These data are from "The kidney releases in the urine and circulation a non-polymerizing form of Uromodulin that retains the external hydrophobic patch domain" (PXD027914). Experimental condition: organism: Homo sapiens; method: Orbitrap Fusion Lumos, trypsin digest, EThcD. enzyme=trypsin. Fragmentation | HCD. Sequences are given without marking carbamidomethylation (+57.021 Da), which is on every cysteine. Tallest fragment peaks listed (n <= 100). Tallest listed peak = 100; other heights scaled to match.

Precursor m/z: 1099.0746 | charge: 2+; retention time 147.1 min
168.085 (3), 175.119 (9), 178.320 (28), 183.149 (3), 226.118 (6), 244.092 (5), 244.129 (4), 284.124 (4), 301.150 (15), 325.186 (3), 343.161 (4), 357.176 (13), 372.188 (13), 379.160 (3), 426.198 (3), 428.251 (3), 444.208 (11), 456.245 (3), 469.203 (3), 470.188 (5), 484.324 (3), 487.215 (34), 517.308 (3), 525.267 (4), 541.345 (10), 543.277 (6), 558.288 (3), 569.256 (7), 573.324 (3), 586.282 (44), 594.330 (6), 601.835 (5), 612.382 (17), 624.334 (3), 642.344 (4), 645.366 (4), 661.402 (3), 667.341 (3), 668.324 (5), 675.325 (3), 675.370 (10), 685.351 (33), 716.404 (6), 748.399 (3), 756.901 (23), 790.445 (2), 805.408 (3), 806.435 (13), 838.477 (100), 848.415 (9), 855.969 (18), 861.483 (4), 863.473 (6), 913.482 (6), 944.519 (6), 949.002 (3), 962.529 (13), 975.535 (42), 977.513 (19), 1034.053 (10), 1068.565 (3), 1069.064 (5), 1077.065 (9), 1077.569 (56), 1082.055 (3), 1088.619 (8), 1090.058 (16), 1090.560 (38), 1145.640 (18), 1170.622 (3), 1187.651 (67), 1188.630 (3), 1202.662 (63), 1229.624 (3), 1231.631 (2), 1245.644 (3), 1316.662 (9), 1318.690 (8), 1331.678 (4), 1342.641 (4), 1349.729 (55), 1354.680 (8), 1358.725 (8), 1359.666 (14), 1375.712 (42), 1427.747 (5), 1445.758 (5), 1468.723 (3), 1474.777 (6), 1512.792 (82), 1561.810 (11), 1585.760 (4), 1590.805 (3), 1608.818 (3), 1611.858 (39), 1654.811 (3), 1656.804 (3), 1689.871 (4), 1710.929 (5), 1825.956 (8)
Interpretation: (carb)-SLGADVVYFGGLHPEAGPLVR (prob. 0.35); else (carb)-SIGADVVYFGGLHPEAGPLVR (prob. 0.35); else something unlisted (prob. 0.30)
These differ only by I and L, which have the same mass.
Observed mass: 2196.135 Da
Fragment annotation (best match):
175.119  y1+
484.324  y4+
541.345  y5+
612.382  y6+
838.477  y8+
975.535  y9+
1088.619  y10+
1145.640  y11+
573.324  y11++
1202.662  y12+
601.835  y12++
1349.729  y13+
675.370  y13++
1512.792  y14+
756.901  y14++
1611.858  y15+
806.435  y15++
1710.929  y16+
855.969  y16++
1825.956  y17+
913.482  y17++
949.002  y18++
977.513  y19++
1034.053  y20++
244.129  b2+
301.150  b3+
372.188  b4+
487.215  b5+
586.282  b6+
685.351  b7+
848.415  b8+
1359.666  b13+
1585.760  b15+
1656.804  b16+
226.118  b2-H2O+
469.203  b5-H2O+
667.341  b7-H2O+
558.288  a6+
1331.678  a13+
1090.058  precursor-H2O++
1090.560  precursor-NH3++
244.092  GAD internal
343.161  GADV internal
357.176  LGAD internal